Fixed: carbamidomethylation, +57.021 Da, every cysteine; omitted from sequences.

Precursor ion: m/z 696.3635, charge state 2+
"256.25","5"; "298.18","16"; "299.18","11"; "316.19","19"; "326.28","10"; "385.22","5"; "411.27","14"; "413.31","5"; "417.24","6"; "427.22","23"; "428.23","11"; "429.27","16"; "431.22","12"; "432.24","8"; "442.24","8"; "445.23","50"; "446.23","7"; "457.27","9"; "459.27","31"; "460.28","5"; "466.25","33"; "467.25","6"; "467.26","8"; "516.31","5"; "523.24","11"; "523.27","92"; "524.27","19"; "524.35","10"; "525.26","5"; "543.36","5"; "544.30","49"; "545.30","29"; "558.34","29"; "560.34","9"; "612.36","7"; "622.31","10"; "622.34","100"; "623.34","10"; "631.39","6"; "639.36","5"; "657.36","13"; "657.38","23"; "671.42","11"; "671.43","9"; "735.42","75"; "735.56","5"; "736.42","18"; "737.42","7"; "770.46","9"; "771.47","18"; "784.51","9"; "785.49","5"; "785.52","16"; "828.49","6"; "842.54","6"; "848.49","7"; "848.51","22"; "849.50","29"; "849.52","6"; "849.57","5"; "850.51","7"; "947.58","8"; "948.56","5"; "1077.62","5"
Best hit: DISEVLLVGGM[Oxidation]SR, probability 99%
Mods: oxidation on M11 | Monoisotopic mass: 1390.7126 Da | Precursor error: -0.1 ppm | Backbone bonds with an ion: 7 of 12 | Taxon: Saccharomyces cerevisiae | Specificity: one end was not made by the enzyme | Stretches of unproven order: D1-S3, G10-R13
Assignments: 622.34 (y6), 523.27 (y5), 735.42 (y7), 445.23 (b4), 544.30 (b5), 466.25 (y4), 427.22 (b4-H2O), 657.38 (b6), 848.51 (y8), 524.27 (y5 isotope), 316.19 (b3), 298.18 (b3-H2O), 623.34 (y6 isotope), 770.46 (b7), 947.58 (y9), 446.23 (b4 isotope), 467.25 (y4 isotope), 417.24 (a4), 948.56 (y9 isotope), 639.36 (b6-H2O), 516.31 (a5)

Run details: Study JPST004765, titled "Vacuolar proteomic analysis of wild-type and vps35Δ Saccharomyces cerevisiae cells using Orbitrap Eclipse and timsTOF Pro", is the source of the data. The sample was prepared from Saccharomyces cerevisiae. Conditions of this sample: strain: BY4741; material: isolated vacuoles; genotype: wild type; time: stationary phase. Protease for the digest: trypsin. Fragments were measured at unit resolution, so match them within 0.5 m/z.